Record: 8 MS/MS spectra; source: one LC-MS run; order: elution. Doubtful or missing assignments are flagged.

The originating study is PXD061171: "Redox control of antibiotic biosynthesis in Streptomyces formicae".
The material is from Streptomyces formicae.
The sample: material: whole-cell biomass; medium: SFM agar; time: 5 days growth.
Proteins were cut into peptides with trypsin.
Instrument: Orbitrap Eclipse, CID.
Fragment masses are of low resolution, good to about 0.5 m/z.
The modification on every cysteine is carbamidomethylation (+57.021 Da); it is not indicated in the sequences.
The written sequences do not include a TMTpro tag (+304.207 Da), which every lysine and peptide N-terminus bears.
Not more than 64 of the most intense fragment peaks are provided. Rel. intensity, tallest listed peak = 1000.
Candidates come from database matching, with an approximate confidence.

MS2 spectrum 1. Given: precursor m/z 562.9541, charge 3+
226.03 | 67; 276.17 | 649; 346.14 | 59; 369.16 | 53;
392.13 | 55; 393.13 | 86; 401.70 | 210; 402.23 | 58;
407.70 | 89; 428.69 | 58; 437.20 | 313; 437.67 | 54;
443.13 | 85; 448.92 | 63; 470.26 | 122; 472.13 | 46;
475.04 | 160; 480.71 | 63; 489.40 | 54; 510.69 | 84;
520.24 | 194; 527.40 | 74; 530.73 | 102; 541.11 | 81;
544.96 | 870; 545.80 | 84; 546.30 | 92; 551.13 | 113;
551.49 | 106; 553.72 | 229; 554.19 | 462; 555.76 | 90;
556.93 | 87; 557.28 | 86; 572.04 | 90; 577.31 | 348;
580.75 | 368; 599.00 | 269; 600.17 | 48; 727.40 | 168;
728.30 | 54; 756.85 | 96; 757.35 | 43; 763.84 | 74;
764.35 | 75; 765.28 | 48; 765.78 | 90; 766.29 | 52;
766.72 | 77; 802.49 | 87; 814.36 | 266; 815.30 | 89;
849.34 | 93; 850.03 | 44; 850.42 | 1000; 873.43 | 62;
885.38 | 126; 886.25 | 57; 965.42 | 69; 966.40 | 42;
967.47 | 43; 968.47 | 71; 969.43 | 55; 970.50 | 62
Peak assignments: none made
Peptide: no reliable match
Neutral mass: 1685.840 Da

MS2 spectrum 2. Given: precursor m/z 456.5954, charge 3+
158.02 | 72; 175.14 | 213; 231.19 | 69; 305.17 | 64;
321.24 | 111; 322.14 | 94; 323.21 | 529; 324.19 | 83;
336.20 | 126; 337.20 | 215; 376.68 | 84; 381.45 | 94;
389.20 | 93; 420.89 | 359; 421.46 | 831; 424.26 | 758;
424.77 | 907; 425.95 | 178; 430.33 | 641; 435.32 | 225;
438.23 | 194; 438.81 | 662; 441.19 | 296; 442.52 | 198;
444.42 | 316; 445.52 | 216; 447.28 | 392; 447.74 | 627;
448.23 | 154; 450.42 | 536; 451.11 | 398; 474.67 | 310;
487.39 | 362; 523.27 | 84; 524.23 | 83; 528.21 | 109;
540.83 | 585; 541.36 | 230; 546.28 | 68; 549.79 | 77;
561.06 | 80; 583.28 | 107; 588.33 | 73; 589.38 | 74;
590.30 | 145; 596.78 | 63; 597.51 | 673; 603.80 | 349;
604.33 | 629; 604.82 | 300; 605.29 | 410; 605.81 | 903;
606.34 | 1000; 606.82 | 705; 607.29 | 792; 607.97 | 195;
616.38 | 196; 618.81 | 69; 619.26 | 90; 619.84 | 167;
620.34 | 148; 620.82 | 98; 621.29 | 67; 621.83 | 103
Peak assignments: 175.14: y1, 487.39: y4, 616.38: y5, 231.19: b1++, 376.68: b3++, 441.19: b4++, 540.83: b6++, 597.51: b7++, 158.02: y1-NH3, 588.33: b7-H2O++
Peptide: RYQEAQIR, probability 45%
Neutral mass: 1366.764 Da

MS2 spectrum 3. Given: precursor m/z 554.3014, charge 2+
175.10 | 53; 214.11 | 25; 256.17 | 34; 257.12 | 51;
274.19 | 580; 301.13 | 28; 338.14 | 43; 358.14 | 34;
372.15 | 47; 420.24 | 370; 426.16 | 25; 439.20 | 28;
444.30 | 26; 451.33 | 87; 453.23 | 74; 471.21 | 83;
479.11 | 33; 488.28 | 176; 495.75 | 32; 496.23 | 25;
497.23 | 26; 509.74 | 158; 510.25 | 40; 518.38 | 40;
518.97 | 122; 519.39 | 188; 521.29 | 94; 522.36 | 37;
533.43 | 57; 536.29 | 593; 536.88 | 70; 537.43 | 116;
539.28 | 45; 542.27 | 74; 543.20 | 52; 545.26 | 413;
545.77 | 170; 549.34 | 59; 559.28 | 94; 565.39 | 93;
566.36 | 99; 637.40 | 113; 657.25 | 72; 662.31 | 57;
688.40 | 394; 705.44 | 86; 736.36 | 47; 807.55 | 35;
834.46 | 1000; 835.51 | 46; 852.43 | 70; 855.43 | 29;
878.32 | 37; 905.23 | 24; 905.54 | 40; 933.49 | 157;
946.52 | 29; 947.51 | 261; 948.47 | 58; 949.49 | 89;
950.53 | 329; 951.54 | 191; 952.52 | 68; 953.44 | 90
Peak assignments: 175.10: y1, 274.19: y2, 559.28: y5, 688.40: y6, 420.24: b1, 549.34: b2, 705.44: b4, 834.46: b5, 933.49: b6, 256.17: y2-H2O, 257.12: y2-NH3, 542.27: y5-NH3, 521.29: a2, 905.54: a6, 545.26: parent-H2O++, 835.51: b5 M+1
Peptide: DEGVEVR, probability 65%
Neutral mass: 1106.588 Da

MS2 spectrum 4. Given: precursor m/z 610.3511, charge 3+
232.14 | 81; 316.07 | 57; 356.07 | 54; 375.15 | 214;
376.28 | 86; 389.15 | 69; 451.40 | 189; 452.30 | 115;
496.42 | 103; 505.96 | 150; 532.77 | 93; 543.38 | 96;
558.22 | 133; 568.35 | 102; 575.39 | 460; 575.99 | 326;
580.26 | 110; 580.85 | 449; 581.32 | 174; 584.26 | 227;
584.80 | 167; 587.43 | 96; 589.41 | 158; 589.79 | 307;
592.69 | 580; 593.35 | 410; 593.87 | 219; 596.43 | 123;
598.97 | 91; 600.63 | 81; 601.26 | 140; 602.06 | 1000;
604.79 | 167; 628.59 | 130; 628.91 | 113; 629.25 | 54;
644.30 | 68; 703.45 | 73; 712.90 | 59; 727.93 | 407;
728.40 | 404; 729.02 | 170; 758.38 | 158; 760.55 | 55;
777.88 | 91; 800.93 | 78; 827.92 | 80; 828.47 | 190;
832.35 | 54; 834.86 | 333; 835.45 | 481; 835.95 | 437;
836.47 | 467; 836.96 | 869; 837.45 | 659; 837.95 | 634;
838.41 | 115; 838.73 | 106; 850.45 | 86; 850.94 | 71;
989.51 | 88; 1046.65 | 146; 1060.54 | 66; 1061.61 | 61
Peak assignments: 592.69: b8++, 828.47: b13++, 629.25: y6-NH3
Peptide: LPQPTARDVAGMLR, probability 25%; or ALDVNPNAVVAERR via the M+1 peak, probability 15%
Neutral mass: 1828.031 Da

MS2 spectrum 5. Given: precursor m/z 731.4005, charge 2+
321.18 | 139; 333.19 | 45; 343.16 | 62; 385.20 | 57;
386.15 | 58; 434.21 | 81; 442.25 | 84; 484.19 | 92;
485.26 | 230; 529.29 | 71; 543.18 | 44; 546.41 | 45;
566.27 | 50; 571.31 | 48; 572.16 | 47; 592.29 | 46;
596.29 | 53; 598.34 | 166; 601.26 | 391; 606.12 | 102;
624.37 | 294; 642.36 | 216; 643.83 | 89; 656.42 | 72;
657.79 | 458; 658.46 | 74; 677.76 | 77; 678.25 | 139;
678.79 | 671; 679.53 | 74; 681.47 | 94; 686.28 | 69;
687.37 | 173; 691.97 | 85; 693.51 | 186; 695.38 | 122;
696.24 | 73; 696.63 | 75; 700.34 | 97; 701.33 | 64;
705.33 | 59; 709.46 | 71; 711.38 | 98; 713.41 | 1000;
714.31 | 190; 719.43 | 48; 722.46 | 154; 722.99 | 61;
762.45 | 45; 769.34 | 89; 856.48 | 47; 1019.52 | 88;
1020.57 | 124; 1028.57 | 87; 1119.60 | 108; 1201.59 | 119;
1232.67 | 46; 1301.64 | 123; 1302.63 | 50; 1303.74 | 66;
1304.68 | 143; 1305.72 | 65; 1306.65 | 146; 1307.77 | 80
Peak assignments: none made
Peptide: none found
Neutral mass: 1460.786 Da

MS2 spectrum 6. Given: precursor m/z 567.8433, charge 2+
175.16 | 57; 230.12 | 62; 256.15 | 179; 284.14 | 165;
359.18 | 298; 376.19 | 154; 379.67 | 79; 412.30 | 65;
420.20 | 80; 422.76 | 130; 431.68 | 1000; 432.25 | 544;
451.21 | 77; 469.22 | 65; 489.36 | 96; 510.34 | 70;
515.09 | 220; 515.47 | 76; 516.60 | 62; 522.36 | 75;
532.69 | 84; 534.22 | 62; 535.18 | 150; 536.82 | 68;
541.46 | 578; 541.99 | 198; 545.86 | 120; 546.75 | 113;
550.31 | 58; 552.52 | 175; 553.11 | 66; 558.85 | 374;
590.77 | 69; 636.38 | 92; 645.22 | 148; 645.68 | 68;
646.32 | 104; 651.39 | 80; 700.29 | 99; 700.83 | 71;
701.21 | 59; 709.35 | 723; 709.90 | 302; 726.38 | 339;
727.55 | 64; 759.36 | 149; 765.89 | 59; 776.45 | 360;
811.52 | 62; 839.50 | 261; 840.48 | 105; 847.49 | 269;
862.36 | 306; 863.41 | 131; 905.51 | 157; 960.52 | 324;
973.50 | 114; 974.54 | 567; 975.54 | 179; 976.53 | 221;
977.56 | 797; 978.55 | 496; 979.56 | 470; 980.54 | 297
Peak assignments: 175.16: y1, 359.18: y3, 759.36: y7, 376.19: b1, 489.36: b2, 776.45: b5, 847.49: b6, 960.52: b7, 558.85: parent-H2O++
Peptide: ALGTEALR, probability 75%
Neutral mass: 1133.672 Da

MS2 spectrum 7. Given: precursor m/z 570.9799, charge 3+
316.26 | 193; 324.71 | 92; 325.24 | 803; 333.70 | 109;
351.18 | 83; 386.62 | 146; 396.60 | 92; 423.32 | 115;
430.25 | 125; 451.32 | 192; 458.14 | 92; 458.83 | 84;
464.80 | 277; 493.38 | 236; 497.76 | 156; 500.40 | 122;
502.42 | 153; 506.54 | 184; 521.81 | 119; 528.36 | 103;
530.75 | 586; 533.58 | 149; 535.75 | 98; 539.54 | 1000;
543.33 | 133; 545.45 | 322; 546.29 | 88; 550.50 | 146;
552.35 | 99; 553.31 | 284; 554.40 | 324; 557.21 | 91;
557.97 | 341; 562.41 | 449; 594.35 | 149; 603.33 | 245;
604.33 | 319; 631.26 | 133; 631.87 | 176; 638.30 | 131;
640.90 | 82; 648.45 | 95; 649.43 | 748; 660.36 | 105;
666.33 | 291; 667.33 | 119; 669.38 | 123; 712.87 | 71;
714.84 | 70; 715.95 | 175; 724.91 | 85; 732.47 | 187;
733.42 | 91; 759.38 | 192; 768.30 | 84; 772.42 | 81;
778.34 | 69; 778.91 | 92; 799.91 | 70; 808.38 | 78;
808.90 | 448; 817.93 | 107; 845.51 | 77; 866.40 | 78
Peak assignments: none made
Peptide: no confident match
Neutral mass: 1709.918 Da

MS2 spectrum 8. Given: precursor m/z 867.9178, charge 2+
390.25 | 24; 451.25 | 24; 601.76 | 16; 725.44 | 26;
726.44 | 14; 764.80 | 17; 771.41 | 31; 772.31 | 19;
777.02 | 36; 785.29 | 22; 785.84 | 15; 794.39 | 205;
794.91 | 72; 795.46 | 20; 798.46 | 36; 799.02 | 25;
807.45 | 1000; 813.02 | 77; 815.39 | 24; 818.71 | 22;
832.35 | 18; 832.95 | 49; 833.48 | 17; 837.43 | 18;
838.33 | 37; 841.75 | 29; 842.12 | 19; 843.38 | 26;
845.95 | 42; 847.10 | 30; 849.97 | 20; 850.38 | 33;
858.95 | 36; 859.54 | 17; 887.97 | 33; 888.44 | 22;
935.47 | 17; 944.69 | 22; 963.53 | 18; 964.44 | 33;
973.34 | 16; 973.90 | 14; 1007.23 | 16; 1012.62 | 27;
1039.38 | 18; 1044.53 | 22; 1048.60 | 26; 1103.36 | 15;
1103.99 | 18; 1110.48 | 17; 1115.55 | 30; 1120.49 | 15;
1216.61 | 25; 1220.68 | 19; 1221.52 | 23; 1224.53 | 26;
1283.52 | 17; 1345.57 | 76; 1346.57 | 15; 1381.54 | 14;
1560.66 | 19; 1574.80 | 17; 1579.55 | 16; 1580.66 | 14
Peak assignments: none made
Peptide: unknown
Neutral mass: 1733.821 Da